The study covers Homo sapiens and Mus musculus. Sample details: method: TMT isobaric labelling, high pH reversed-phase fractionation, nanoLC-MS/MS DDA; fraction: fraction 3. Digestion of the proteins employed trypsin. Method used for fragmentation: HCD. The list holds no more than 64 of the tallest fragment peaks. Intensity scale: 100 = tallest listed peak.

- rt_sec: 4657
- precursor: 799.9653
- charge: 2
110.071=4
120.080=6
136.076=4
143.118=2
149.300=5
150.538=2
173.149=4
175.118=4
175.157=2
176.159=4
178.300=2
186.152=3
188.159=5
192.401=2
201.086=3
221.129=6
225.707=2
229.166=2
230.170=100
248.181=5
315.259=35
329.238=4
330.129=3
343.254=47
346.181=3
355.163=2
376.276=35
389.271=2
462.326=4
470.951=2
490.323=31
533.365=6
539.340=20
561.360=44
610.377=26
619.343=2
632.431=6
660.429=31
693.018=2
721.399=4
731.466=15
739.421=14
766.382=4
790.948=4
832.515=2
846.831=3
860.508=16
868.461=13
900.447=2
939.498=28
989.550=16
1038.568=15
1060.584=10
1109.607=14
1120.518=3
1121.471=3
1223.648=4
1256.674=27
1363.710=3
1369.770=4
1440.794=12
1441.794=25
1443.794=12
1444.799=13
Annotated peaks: 376.276: y(1), 539.340: y(2), 610.377: y(3), 739.421: y(4), 868.461: y(5), 939.498: y(6), 1038.568: y(7), 1109.607: y(8), 1256.674: y(9), 343.254: b(1), 490.323: b(2), 561.360: b(3), 660.429: b(4), 731.466: b(5), 860.508: b(6), 989.550: b(7), 1060.584: b(8), 1223.648: b(9), 315.259: a(1), 462.326: a(2), 533.365: a(3), 632.431: a(4), 832.515: a(6), 201.086: int(AE), 330.129: int(AEE), 120.080: immonium F, 136.076: immonium Y, 230.170: whole tag
First choice: (tmt)-IFAVAEEAYK(tmt) (near certain, 99%)
Mods: a TMT 6/10/11-plex tag on the N-terminus and a TMT 6/10/11-plex tag on K10
Monoisotopic mass: 1597.9121 Da
Precursor mass error: +2.4 ppm
Bonds covered: 9 of 9
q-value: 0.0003
Cleavage: one end was not made by the enzyme
Stretches of unproven order: none